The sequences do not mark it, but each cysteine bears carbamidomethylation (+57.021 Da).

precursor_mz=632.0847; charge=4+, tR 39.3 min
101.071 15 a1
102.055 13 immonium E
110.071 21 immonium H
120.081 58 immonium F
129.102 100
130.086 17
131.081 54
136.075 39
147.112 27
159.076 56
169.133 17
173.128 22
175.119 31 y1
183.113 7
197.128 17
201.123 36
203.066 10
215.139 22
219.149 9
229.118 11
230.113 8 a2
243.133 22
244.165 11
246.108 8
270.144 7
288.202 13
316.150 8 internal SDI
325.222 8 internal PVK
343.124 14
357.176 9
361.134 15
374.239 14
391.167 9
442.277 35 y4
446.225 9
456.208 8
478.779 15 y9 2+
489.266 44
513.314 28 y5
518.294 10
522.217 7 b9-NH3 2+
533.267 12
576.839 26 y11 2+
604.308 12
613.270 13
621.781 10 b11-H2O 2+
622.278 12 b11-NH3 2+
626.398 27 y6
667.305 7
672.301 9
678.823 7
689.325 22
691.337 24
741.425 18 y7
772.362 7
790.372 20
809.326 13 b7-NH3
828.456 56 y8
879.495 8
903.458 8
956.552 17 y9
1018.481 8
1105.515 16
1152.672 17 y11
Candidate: QEDMKGHFSISIPVKSDIAPVAR [0.90]
PTMs: none
Chemical formula: C111H181N31O34S
Bond coverage: 8 of 22
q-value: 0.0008
Taxon: Homo sapiens

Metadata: Species listed for the study: Homo sapiens and Mycobacterium tuberculosis H37Rv. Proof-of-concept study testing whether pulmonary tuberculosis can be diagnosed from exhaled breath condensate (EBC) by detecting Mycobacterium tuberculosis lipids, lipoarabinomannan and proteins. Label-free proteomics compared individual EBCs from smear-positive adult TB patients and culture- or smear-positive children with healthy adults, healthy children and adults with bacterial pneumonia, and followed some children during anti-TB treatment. Conditions of this sample: material: exhaled breath condensate; extract: total protein, trypsin digest. Proteins were digested with trypsin. Analysis was carried out on Q Exactive HF-X.